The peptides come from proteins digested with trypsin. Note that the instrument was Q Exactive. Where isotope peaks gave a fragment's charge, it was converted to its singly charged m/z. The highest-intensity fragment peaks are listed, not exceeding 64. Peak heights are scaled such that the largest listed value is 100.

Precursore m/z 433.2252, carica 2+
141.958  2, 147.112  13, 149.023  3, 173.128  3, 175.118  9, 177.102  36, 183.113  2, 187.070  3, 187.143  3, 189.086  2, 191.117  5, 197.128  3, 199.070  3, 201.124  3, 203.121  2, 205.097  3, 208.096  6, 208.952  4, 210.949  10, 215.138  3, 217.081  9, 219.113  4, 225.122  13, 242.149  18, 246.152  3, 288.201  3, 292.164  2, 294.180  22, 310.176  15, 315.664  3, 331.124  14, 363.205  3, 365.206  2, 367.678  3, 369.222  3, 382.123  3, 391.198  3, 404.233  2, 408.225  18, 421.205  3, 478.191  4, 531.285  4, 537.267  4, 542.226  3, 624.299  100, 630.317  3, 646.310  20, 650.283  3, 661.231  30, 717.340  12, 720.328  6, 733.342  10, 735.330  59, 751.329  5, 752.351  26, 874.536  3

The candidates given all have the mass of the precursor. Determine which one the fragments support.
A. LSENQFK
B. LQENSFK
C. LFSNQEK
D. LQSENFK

D.

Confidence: 0.99
Labelled peaks: 147.112 y1; 189.086 internal SE-CO; 199.070 internal SE-H2O; 217.081 internal SE; 225.122 b2-NH3; 242.149 b2; 294.180 y2; 331.124 internal SEN; 367.678 y6-H2O++; 391.198 y3-NH3; 408.225 y3; 478.191 internal SENF; 537.267 y4; 624.299 y5; 735.330 y6-NH3; 752.351 y6